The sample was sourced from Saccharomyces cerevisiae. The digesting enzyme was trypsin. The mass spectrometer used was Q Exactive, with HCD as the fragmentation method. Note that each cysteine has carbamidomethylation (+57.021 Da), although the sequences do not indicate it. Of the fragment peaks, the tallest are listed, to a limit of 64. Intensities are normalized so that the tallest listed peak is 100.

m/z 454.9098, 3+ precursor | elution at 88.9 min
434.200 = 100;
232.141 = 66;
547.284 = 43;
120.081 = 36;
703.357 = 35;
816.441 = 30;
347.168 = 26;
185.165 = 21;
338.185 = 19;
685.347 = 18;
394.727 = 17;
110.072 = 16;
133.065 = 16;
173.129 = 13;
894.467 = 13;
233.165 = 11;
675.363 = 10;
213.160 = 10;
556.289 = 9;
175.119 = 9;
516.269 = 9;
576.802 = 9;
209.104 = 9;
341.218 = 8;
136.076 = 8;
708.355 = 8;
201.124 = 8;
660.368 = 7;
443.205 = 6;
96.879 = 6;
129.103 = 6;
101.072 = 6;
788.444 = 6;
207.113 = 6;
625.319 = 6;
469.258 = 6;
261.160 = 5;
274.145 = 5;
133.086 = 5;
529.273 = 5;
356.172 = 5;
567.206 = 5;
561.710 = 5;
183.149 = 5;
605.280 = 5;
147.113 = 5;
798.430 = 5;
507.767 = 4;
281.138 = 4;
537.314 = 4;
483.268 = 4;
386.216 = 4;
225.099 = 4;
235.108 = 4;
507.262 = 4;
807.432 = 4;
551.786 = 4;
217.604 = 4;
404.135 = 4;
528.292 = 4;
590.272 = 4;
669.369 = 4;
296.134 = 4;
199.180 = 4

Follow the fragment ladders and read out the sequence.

The precursor's neutral mass is 1361.708 Da, given m/z 454.9098 and charge 3+.

The y series is read from the C-terminus and starts from water plus a proton (19.018):
y1 175.119: +156.101 = R
y2 232.141: +57.022 = G
y3 347.168: +115.027 = a gap consistent with D
y4 434.200: +87.032 = S
y5 547.284: +113.084 = L/I
y6 660.368: +113.084 = L/I
y7 807.432: +147.064 = F
y8 894.467: +87.035 = S
Remaining mass between the last y ion and MH+: 468.25 = an open gap

b ions: N-terminus first, starting mass one proton (1.007):
b2 261.160: +260.153 = possibly F + L/I
b4 469.258: +208.098 = possibly A + H
b5 556.289: +87.031 = S
b6 703.357: +147.068 = F
b7 816.441: +113.084 = L/I

These singly charged ions give only part of the sequence: {260.153}{208.098}SFLLS{115.027}GR. L is written for L/I.

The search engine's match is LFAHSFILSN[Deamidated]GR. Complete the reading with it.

Gap 260.153 -> LF (260.152)
Gap 208.098 -> AH (208.096)
Gap 115.027 -> N[Deamidated] (115.027)
Calculated mass 1361.709 Da; observed 1361.708 Da.

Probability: 99%
Matched peaks:
mz,ion
175.119,y1
232.141,y2
347.168,y3
434.200,y4
217.604,y4(2+)
547.284,y5
274.145,y5(2+)
660.368,y6
807.432,y7
894.467,y8
516.269,y9(2+)
551.786,y10(2+)
625.319,y11(2+)
261.160,b2
469.258,b4
556.289,b5
703.357,b6
816.441,b7
529.273,y5-H2O
507.262,y9-H2O(2+)
685.347,b6-H2O
798.430,b7-H2O
233.165,a2
528.292,a5
675.363,a6
788.444,a7
173.129,internal LS-CO
201.124,internal LS
207.113,internal SF-CO
209.104,internal AH
225.099,internal HS
235.108,internal SF
296.134,internal AHS
356.172,internal FAH
443.205,internal FAHS
110.072,imm H
120.081,imm F
507.767,y9-H2O(2+) M+1